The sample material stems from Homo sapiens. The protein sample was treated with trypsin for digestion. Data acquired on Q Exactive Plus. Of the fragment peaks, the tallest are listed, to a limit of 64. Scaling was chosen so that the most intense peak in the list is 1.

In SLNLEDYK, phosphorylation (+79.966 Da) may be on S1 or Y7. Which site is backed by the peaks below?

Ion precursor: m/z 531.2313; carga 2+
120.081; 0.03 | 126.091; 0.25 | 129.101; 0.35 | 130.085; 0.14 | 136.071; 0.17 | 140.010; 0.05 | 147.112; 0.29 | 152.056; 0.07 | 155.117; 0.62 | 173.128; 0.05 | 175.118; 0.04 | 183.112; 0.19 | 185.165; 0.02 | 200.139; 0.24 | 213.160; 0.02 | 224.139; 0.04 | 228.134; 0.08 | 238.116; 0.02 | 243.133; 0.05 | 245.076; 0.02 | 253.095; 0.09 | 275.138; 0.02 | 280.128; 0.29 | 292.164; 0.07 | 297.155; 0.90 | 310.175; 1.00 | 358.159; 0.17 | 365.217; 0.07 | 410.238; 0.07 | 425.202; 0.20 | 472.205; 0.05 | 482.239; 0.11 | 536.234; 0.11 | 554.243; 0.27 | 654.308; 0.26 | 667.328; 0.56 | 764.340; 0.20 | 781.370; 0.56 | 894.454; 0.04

Putting the modification on S1 matches y2 at 310.175, y5 at 667.328 and y6 at 781.370; putting it on Y7 does not. site: S1 | peptide: S[Phospho]LNLEDYK.

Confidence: 0.99
Ions assigned:
y1-H2O: 129.101
y1-NH3: 130.085
a1: 140.010
y1: 147.112
b2-H3PO4: 183.112
internal LN-CO: 200.139
internal LN: 228.134
internal LE: 243.133
internal ED: 245.076
a2: 253.095
y2-H2O: 292.164
b3-H3PO4: 297.155
y2: 310.175
internal LED: 358.159
b4-H3PO4: 410.238
y3: 425.202
internal NLED: 472.205
prec-H3PO4²⁺: 482.239
y4-H2O: 536.234
y4: 554.243
b6-H3PO4: 654.308
y5: 667.328
y6-NH3: 764.340
y6: 781.370
y7: 894.454